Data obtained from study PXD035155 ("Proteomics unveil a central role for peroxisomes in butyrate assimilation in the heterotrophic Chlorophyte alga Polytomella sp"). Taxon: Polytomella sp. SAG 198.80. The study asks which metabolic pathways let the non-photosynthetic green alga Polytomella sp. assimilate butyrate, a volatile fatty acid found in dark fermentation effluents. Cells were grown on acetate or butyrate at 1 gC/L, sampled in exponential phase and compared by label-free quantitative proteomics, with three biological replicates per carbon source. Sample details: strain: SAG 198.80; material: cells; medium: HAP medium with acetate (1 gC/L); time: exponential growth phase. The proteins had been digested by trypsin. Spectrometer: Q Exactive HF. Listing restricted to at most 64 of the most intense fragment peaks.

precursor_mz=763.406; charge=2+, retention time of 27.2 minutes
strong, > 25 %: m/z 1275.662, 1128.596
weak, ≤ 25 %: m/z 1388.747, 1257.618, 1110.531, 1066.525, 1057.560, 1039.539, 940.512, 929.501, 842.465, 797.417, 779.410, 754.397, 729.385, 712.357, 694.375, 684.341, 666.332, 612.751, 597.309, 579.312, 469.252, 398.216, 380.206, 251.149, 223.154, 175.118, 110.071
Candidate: HLFAQSIPTLQDR - almost certain
Elemental formula: C68H108N20O20
Monoisotopic mass: 1524.8049 Da
Matched intensity: 94%
Source protein: Eukaryotic translation initiation factor 3 subunit L (PPAR00522_LOCUS1055, A0A7S0Y9T6)
Position in protein: 85-97
Measured neutral mass: 1524.797 Da
Order not shown by the fragments: P8-D12
Labelled peaks: 1275.66 y11+, 1128.60 y10+, 1388.75 y12+, 729.39 y6+, 929.50 y8+, 1057.56 y9+, 251.15 b2+, 380.21 b3-H2O+, 223.15 a2+, 842.47 y7+, 712.36 y6-NH3+, 1039.54 y9-H2O+, 754.40 parent-H2O++, 666.33 b6-H2O+, 684.34 b6+, 398.22 b3+, 597.31 b5+, 779.41 b7-H2O+, 175.12 y1+, 110.07 immonium H, 469.25 b4+, 797.42 b7+